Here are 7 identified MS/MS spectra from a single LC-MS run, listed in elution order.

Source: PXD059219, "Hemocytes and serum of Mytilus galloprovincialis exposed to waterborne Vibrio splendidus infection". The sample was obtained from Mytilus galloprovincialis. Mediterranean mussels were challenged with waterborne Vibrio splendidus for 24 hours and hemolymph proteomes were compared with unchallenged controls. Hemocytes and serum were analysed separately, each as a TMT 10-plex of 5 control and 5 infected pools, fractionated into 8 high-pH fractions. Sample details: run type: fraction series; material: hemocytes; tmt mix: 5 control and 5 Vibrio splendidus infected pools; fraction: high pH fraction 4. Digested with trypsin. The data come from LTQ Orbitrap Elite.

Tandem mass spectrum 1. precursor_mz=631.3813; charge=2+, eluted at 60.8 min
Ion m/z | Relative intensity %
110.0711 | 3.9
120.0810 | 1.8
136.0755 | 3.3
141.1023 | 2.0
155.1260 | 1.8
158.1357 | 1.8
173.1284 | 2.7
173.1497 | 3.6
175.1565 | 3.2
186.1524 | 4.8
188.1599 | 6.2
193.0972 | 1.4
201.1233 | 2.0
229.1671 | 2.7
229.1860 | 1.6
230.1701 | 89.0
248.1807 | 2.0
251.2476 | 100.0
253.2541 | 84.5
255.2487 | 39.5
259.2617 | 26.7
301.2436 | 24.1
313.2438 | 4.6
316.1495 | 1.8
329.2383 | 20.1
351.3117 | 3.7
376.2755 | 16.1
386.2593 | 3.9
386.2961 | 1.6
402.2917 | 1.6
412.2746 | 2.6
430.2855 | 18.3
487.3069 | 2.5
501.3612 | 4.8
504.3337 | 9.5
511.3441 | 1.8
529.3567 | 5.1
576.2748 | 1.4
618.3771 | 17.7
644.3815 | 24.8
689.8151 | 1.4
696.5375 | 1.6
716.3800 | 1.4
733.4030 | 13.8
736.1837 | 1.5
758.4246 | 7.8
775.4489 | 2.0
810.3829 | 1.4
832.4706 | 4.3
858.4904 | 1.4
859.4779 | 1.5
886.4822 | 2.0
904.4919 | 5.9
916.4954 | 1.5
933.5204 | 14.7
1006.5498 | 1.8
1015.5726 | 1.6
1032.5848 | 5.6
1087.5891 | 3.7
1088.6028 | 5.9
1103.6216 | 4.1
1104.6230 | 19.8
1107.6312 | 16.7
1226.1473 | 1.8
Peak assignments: y1 +K[TMT6plex] = 376.2755, y2 +Q = 504.3337, y3 +N = 618.3771, y4 +D = 733.4030, y5 +V = 832.4706, y6 +T = 933.5204, b1 +[TMT6plex]-V = 329.2383, b2 +T = 430.2855, b3 +V = 529.3567, b4 +D = 644.3815, b5 +N = 758.4246, b6 +Q = 886.4822, y2-NH3 = 487.3069, y4-NH3 = 716.3800, y6-NH3 = 916.4954, b2-H2O = 412.2746, b3-H2O = 511.3441, a1 = 301.2436, a2 = 402.2917, a3 = 501.3612, a6 = 858.4904, int TVD = 316.1495, intact tag = 230.1701
Candidate: [TMT6plex]-VTVDNQK[TMT6plex]
P(correct): 99%
Not ruled out: nothing close
PTMs: a TMT 6/10/11-plex tag on the N-terminus and a TMT 6/10/11-plex tag on K7
Molecular formula: C49[13C]8H98N12[15N]2O17
Precursor error: +2.9 ppm
Source protein: non-specific serine/threonine protein kinase (MGAL_10B094102, A0A8B6HFZ0)

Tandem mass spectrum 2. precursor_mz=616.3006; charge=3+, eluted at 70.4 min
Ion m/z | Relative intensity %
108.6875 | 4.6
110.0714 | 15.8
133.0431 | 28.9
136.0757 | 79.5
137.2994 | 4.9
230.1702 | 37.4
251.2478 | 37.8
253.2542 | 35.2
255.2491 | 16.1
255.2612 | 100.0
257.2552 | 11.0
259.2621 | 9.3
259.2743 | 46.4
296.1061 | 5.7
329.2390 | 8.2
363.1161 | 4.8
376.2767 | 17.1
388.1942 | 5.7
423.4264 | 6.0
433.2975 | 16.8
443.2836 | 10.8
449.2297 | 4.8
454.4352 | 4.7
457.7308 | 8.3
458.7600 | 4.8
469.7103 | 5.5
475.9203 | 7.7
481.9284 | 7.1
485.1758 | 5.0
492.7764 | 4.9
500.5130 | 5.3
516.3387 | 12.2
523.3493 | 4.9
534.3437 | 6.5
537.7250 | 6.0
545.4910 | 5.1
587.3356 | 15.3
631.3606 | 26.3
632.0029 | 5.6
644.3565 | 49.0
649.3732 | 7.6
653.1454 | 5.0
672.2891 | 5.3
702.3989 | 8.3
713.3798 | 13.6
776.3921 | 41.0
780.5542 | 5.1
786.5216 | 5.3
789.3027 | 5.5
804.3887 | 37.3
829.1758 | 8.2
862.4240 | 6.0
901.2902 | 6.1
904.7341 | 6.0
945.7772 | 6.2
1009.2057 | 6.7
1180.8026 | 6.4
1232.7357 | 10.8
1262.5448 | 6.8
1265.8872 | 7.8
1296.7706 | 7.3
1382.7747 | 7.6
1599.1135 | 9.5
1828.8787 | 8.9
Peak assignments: y1 +K[TMT6plex] = 376.2767, y2 +G = 433.2975, y3 +T = 534.3437, y4 +D = 649.3732, b1 +[TMT6plex]-V = 329.2390, b2 +N = 443.2836, b4 +SG = 587.3356, b5 +G = 644.3565, b6 +C[Carbamidomethyl] = 804.3887, y3-H2O = 516.3387, y4-H2O = 631.3606, y5-H2O = 702.3989, y6-H2O = 862.4240, a6 = 776.3921, imm C(cam) = 133.0431, imm Y = 136.0757, intact tag = 230.1702
Candidate: [TMT6plex]-VNSGGC[Carbamidomethyl]YC[Carbamidomethyl]ADTGK[TMT6plex]
P(correct): 99%
Not ruled out: nothing close
PTMs: a TMT 6/10/11-plex tag on the N-terminus, carbamidomethylation on C6, carbamidomethylation on C8 and a TMT 6/10/11-plex tag on K13
Molecular formula: C70[13C]8H125N19[15N]2O26S2
Precursor error: +2.4 ppm
Source protein: C1q domain-containing protein (MGAL_10B068460, A0A8B6BRR3)

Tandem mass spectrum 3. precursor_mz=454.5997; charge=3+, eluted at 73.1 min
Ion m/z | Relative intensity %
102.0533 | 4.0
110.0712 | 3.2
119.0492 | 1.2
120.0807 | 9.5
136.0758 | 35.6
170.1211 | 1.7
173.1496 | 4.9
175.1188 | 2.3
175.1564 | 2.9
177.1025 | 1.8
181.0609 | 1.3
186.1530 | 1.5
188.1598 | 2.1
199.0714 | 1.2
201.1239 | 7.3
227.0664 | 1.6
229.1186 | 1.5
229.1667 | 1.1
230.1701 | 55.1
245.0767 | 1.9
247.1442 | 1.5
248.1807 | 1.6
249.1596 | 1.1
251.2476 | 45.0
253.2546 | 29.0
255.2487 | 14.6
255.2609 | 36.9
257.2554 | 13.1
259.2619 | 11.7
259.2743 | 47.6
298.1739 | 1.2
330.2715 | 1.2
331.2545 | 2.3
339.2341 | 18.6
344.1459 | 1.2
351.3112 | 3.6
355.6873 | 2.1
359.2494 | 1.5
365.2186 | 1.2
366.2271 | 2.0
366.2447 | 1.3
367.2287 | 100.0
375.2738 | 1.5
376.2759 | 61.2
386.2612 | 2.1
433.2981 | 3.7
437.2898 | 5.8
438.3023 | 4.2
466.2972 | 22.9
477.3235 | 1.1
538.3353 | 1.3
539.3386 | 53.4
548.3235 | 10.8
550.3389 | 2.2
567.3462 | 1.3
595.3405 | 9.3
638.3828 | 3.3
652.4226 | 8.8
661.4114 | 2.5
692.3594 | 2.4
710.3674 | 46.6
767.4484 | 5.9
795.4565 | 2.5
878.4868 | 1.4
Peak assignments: y1 +K[TMT6plex] = 376.2759, y2 +Y = 539.3386, y3 +L = 652.4226, y4 +D = 767.4484, b1 +[TMT6plex]-H = 367.2287, b2 +V = 466.2972, b3 +E = 595.3405, b3 2+ = 298.1739, b4 +D = 710.3674, b4 2+ = 355.6873, y1-NH3 = 359.2494, y5-H2O = 878.4868, b4-H2O = 692.3594, a1 = 339.2341, a2 = 438.3023, a3 = 567.3462, int VE-CO = 201.1239, int ED-H2O = 227.0664, int VE = 229.1186, int ED = 245.0767, int VED = 344.1459, imm H = 110.0712, imm Y = 136.0758, intact tag = 230.1701
Candidate: [TMT6plex]-HVEDLYK[TMT6plex]
P(correct): 98%
Not ruled out: nothing close
PTMs: a TMT 6/10/11-plex tag on the N-terminus and a TMT 6/10/11-plex tag on K7
Molecular formula: C57[13C]8H102N12[15N]2O17
Precursor error: +1.2 ppm

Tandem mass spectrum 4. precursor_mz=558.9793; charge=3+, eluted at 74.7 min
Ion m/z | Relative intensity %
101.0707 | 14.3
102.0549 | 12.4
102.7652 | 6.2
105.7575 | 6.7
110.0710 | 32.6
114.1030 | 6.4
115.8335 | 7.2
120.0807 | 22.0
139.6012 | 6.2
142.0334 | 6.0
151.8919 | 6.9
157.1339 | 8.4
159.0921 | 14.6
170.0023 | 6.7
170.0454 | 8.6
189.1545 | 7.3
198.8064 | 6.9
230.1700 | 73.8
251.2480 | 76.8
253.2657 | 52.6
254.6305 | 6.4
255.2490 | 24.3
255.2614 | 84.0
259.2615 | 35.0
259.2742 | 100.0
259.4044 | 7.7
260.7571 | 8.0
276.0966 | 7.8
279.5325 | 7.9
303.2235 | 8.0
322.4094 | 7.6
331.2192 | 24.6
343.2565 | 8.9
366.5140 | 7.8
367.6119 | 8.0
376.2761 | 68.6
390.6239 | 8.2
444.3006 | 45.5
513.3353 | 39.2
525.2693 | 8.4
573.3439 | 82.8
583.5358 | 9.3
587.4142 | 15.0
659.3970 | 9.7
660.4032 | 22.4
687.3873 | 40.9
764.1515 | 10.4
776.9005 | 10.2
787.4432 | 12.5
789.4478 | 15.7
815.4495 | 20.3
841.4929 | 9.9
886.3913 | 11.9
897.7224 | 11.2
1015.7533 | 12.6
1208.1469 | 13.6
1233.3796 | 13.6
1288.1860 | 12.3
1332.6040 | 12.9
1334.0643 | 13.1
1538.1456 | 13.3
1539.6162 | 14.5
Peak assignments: y1 +K[TMT6plex] = 376.2761, y2 +H = 513.3353, y3 +F = 660.4032, y4 +E = 789.4478, b1 +[TMT6plex]-T = 331.2192, b2 +I = 444.3006, b3 +E = 573.3439, b4 +N = 687.3873, b5 +Q = 815.4495, a1 = 303.2235, a4 = 659.3970, imm Q = 101.0707, imm E = 102.0549, imm H = 110.0710, imm F = 120.0807, intact tag = 230.1700
Candidate: [TMT6plex]-TIENQAEFHK[TMT6plex]
P(correct): 99%
Not ruled out: nothing close
PTMs: a TMT 6/10/11-plex tag on the N-terminus and a TMT 6/10/11-plex tag on K10
Molecular formula: C69[13C]8H121N17[15N]2O22
Precursor error: +1.1 ppm
Source protein: Prefoldin subunit 4 (MGAL_10B009946, A0A8B6GKW9)

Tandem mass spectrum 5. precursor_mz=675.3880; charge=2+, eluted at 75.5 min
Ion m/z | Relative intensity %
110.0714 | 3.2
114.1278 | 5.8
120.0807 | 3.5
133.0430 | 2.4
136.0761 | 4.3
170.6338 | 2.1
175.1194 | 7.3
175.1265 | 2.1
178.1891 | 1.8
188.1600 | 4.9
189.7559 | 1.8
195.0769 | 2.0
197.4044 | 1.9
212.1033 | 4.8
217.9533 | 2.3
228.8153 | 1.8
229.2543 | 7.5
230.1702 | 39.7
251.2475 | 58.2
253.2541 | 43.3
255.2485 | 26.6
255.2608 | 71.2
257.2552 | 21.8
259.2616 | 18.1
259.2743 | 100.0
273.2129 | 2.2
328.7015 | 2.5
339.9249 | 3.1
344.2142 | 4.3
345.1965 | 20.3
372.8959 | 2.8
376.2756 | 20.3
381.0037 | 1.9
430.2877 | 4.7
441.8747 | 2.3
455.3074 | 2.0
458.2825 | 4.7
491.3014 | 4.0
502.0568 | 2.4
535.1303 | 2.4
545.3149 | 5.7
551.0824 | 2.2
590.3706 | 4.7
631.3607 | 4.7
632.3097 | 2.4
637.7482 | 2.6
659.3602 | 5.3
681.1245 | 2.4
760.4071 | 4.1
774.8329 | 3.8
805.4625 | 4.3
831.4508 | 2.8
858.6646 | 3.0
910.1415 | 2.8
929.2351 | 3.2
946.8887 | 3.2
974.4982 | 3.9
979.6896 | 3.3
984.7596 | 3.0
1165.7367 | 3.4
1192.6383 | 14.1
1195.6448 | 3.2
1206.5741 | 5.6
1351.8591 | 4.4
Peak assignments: y1 +K[TMT6plex] = 376.2756, y2 +D = 491.3014, y3 +V = 590.3706, y5 +NT = 805.4625, b1 +[TMT6plex]-D = 345.1965, b2 +I = 458.2825, b3 +S = 545.3149, b4 +N = 659.3602, b5 +T = 760.4071, b7 +VD = 974.4982, a2 = 430.2877, a4 = 631.3607, intact tag = 230.1702
Candidate: [TMT6plex]-DISNTVDK[TMT6plex]
P(correct): 90%
Not ruled out: nothing close
PTMs: a TMT 6/10/11-plex tag on the N-terminus and a TMT 6/10/11-plex tag on K8
Molecular formula: C52[13C]8H102N12[15N]2O20
Precursor error: +0.8 ppm
Source protein: Inorganic pyrophosphatase (MGAL_10B029702, A0A8B6HD25)

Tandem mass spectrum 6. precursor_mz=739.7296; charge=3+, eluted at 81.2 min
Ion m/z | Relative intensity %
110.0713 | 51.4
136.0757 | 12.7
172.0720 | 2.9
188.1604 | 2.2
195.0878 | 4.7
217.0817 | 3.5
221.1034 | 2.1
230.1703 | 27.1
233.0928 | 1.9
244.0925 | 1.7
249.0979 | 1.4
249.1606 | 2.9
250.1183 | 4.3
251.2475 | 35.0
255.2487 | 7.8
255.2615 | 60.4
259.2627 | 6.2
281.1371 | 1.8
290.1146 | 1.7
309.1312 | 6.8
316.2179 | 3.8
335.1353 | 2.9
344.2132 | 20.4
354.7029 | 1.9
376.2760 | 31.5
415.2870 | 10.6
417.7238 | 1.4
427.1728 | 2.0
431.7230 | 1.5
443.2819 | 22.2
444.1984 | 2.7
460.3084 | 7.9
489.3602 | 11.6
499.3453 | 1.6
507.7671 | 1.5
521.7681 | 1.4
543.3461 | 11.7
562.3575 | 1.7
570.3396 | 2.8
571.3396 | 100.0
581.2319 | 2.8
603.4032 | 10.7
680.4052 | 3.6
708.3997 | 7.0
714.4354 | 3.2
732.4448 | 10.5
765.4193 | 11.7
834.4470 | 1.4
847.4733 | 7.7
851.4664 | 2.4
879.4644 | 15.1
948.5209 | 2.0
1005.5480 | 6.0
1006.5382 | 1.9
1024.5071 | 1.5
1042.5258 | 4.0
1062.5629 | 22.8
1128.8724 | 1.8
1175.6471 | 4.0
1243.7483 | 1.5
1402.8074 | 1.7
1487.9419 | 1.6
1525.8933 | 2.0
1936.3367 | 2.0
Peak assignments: y1 +K[TMT6plex] = 376.2760, y2 +L = 489.3602, y3 +N = 603.4032, y4 +E = 732.4448, y5 +D = 847.4733, y6 +T = 948.5209, y7 +G = 1005.5480, y8 +G = 1062.5629, y9 +L = 1175.6471, b1 +[TMT6plex]-N = 344.2132, b2 +V = 443.2819, b3 +Q = 571.3396, b4 +H = 708.3997, b4 2+ = 354.7029, b5 +G = 765.4193, b6 +N = 879.4644, b7 +Y = 1042.5258, b7 2+ = 521.7681, y4-H2O = 714.4354, b6-NH3 2+ = 431.7230, a1 = 316.2179, a2 = 415.2870, a3 = 543.3461, a4 = 680.4052, a6 = 851.4664, int GN = 172.0720, int HG = 195.0878, int TD = 217.0817, int EN = 244.0925, int HGN = 309.1312, int GNY = 335.1353, imm H = 110.0713, imm Y = 136.0757, intact tag = 230.1703
Candidate: [TMT6plex]-NVQHGNYLGGTDENLK[TMT6plex]
P(correct): 99%
Not ruled out: nothing close
PTMs: a TMT 6/10/11-plex tag on the N-terminus and a TMT 6/10/11-plex tag on K16
Molecular formula: C90[13C]8H155N25[15N]2O31
Precursor error: +3.5 ppm

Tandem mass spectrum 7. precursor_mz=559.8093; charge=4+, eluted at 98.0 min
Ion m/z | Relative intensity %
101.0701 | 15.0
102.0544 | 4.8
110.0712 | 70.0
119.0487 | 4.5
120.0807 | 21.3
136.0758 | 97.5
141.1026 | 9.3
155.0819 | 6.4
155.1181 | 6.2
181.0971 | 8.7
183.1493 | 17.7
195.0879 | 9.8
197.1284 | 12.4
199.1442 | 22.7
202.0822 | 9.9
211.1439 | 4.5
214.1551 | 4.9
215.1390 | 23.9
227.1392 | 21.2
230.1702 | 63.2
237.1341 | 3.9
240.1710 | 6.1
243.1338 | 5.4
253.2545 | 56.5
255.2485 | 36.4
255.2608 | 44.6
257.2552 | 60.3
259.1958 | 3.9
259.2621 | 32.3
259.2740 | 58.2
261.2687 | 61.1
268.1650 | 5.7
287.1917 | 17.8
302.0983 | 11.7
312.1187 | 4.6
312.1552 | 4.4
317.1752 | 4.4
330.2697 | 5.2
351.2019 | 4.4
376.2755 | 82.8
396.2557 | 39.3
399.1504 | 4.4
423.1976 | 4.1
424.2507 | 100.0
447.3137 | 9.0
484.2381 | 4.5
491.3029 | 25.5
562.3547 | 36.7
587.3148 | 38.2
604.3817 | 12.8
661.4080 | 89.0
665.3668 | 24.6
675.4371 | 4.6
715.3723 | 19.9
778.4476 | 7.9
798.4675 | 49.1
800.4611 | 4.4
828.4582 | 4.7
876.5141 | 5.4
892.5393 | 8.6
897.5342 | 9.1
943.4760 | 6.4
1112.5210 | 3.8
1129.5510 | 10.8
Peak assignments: y1 +K[TMT6plex] = 376.2755, y2 +D = 491.3029, y3 +L = 604.3817, y4 +G = 661.4080, y5 +H = 798.4675, y6 +V = 897.5342, b1 +[TMT6plex]-G = 287.1917, b2 +H = 424.2507, b3 +Y = 587.3148, b4 +Q = 715.3723, b5 +I = 828.4582, b6 +D = 943.4760, b8 +EG = 1129.5510, b8-NH3 = 1112.5210, a1 = 259.1958, a2 = 396.2557, a5 = 800.4611, int GP = 155.0819, int PI-CO = 183.1493, int HG = 195.0879, int PI = 211.1439, int VH = 237.1341, int GPI = 268.1650, int DEG = 302.0983, int DEGP = 399.1504, int HGLD = 423.1976, imm Q = 101.0701, imm E = 102.0544, imm H = 110.0712, imm Y = 136.0758, intact tag = 230.1702
Candidate: [TMT6plex]-GHYQIDEGPIVHGLDK[TMT6plex]
P(correct): 99%
Not ruled out: nothing close
PTMs: a TMT 6/10/11-plex tag on the N-terminus and a TMT 6/10/11-plex tag on K16
Molecular formula: C95[13C]8H160N24[15N]2O29
Precursor error: +1.2 ppm
Source protein: Tyrosine-protein kinase shark (MGAL_10B045549, A0A8B6FTS3)